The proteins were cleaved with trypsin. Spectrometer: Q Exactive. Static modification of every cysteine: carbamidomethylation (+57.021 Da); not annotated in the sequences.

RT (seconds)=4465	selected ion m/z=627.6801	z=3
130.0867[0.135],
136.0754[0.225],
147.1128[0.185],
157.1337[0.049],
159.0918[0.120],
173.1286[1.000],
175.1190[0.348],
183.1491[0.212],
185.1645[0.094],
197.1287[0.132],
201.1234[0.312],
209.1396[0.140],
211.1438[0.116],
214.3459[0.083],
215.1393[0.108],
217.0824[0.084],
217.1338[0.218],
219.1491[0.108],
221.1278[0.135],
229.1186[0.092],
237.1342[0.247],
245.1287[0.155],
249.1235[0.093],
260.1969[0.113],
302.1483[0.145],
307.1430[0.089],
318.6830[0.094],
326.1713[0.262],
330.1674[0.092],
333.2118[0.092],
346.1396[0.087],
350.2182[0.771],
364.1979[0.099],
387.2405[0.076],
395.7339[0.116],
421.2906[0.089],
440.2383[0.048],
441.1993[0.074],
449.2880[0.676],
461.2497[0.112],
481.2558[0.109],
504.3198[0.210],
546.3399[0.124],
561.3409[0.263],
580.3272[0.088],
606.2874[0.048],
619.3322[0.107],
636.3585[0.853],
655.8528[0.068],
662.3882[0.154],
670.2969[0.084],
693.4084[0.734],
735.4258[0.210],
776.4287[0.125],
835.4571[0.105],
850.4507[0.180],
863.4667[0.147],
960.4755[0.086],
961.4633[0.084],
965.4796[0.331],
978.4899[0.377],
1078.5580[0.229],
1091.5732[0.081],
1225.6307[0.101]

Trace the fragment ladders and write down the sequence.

The neutral mass is 1880.018 Da for the 3+ precursor at m/z 627.6801.

y series | from C-terminus | start H2O + H+ (19.018):
y1 147.1128: +128.0950 = K
y2 260.1969: +113.0841 = L/I
y4 504.3198: +244.1229 = a gap that could be F + P, or L/I + M
y5 561.3409: +57.0211 = G
y6 662.3882: +101.0473 = T
y7 776.4287: +114.0405 = N
y8 863.4667: +87.0380 = S
y9 978.4899: +115.0232 = D
y10 1091.5732: +113.0833 = L/I
Taking the last y ion from MH+ leaves 789.45 = unidentified residues

b series, N-terminal residue first, counted from a proton (1.007):
b? 350.2182: +349.2109 = unidentified residues
b? 449.2880: +99.0698 = V
b? 546.3399: +97.0519 = P
b? 693.4084: +147.0685 = F

Given the precursor mass, the b ion at 693.4084 and the y ion at 1091.5732 break bonds that are 97.05 apart: P

That gives <gap 349.2109>VPFPLDSNTG<gap 244.1229>LK; these steps do not settle the rest. Any L could be I.

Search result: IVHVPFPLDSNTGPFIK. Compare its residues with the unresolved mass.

- IVH: calculated 349.211, observed 349.2109
- PF: calculated 244.121, observed 244.1229
Total: 1880.020 Da calculated, 1880.018 Da from the precursor.

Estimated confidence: very high, 99%
Fragment annotation: 350.2182 (b3) | 693.4084 (b6) | 449.2880 (b4) | 978.4899 (y9) | 561.3409 (y5) | 326.1713 (internal PLD) | 504.3198 (y4) | 147.1128 (y1) | 662.3882 (y6) | 863.4667 (y8) | 302.1483 (internal GPF) | 130.0867 (y1-17) | 776.4287 (y7) | 546.3399 (b5) | 395.7339 (b7^2+) | 260.1969 (y2) | 481.2558 (internal HVPF) | 185.1645 (a2) | 421.2906 (a4) | 960.4755 (y9-18) | 961.4633 (y9-17) | 1091.5732 (y10)